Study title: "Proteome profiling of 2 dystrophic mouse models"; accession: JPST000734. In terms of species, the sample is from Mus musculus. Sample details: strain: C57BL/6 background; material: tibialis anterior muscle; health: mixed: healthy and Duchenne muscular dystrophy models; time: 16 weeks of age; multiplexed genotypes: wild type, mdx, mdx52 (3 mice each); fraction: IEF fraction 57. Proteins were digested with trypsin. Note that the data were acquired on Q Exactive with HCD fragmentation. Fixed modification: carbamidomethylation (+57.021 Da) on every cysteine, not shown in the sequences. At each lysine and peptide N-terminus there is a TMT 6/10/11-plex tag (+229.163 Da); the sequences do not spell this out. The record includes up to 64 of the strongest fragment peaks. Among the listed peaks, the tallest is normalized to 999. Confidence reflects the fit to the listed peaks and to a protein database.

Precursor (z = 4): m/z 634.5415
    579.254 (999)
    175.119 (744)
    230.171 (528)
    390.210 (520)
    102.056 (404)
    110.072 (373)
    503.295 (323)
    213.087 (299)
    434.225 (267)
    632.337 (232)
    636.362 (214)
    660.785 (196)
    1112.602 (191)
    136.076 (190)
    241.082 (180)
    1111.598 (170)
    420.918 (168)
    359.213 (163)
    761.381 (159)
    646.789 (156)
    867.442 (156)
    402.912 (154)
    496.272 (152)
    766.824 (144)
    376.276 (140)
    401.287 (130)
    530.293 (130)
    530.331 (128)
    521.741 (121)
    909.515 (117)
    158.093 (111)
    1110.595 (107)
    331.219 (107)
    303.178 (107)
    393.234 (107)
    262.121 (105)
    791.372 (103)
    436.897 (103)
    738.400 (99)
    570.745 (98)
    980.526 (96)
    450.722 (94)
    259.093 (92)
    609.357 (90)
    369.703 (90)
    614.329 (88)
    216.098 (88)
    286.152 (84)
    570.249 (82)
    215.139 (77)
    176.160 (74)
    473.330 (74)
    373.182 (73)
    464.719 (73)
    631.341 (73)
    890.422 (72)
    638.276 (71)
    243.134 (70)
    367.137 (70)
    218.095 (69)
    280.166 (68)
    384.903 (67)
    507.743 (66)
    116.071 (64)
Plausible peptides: {"YHTCHNDYPDLEEELSQR": "high, 99%"}
Calculated monoisotopic mass: 2534.1335 Da | Precursor mass error: +1.3 ppm | Intensity explained: 65% | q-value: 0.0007 | Neutral mass: 2534.137 Da | Order not shown by the fragments: P9-D10
Annotated peaks: 102.06 -> imm. E, 110.07 -> imm. H, 136.08 -> imm. Y, 158.09 -> y1-NH3, 175.12 -> y1, 213.09 -> int. PD, 215.14 -> int. LE-CO, 216.10 -> int. SQ, 230.17 -> tag ion, 241.08 -> int. EE-H2O, 243.13 -> int. LE, 259.09 -> int. EE, 286.15 -> y2-NH3, 303.18 -> y2, 367.14 -> int. HND, 373.18 -> y3-NH3, 390.21 -> y3, 393.23 -> b1, 464.72 -> b5 2+, 503.30 -> y4, 521.74 -> b6 2+, 530.29 -> b2, 570.25 -> b7-H2O 2+, 570.75 -> b7-NH3 2+, 579.25 -> b7 2+, 614.33 -> y5-H2O, 631.34 -> b3, 632.34 -> y5, 660.79 -> b8 2+, 761.38 -> y6, 766.82 -> b10 2+, 791.37 -> b4, 890.42 -> y7
Looks chimeric with: EHIEELLR, charge 2, m/z 634.37; its peaks: 401.29 -> y3, 496.27 -> b2, 530.33 -> y4, 609.36 -> b3, 738.40 -> b4, 867.44 -> b5, 909.52 -> y7, 980.53 -> b6